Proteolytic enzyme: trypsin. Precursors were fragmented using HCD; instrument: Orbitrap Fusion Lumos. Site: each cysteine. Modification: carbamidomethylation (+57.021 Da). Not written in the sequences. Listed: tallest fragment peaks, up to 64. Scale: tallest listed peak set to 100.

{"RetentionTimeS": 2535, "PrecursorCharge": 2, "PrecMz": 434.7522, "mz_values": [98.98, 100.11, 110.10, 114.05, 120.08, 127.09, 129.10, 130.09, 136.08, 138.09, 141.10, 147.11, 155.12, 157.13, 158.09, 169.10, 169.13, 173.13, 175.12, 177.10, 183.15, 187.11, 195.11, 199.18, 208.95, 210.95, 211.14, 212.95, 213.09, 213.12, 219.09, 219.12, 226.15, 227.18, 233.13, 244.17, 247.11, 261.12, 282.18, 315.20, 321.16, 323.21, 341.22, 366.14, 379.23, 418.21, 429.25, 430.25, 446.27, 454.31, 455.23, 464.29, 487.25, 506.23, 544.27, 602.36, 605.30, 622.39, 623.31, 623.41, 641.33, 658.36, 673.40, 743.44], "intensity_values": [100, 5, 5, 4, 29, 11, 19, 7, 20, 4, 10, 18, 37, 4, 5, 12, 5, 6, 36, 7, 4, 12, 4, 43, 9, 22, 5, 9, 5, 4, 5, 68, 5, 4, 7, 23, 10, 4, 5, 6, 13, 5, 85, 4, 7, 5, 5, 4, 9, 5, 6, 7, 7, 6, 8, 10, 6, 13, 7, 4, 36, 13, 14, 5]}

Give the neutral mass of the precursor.
Using (m/z − 1.00728) × 2, the mass is 867.490 Da.

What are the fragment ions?
147.11 -> y1 +K | 244.17 -> y2 +P | 341.22 -> y3 +P | 454.31 -> y4 +L | 622.39 -> y6 +PA | 247.11 -> b2 +M(ox)V | 129.10 -> y1-18 | 130.09 -> y1-17 | 226.15 -> y2-18 | 323.21 -> y3-18 | 464.29 -> b5-64 | 219.12 -> a2 | 282.18 -> int PAL | 379.23 -> int PALP

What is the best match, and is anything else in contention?
M(ox)VPALPPK
Confidence: 99%

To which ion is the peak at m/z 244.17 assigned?
m/z 244.17 = y2; the last 2 residues (PK), charge 1+.

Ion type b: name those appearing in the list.
b2.